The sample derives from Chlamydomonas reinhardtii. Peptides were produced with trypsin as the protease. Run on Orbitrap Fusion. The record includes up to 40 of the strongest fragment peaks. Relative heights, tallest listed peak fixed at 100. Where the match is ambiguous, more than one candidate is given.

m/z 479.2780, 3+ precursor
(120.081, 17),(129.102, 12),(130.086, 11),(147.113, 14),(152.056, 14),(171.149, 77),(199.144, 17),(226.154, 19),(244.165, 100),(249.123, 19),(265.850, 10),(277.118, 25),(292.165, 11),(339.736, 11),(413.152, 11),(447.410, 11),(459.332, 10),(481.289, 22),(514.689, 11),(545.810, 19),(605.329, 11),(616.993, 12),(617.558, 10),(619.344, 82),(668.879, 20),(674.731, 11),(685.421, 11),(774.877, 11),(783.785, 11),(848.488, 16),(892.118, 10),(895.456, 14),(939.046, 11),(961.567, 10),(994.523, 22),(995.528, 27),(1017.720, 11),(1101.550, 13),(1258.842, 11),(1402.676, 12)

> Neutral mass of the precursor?
From (m/z − 1.00728) × 3 we get 1434.812 Da.

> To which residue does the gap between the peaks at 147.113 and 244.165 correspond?
The distance between the peaks is 97.052, which fits the residue mass of proline (P), 97.053.

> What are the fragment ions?
immonium F 120.081; y1-H2O 129.102; y1-NH3 130.086; y1 147.113; a2 171.149; b2 199.144; y2-H2O 226.154; y2 244.165; internal-FE-CO 249.123; internal-FE 277.118; internal-YK 292.165; y8++ 481.289; y9++ 545.810; y10++ 619.344; y11++ 668.879; y6 685.421; y7 848.488; y8 961.567; b8 994.523; b8 isotope 995.528

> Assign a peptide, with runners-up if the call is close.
{"VVFELYKDVVPK": "firm, 99%"}

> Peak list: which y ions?
y1, y2, y6, y7, y8, y9, y10 and y11.

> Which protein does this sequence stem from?
peptidylprolyl isomerase (CHLRE_01g047700v5, A8HN48), residues 27 to 38.

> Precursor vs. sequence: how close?
The calculated m/z comes out at 479.2780, for an error of -0.1 ppm.

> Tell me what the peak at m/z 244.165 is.
Identity of m/z 244.165: y2 - the last 2 residues (PK), charge 1+.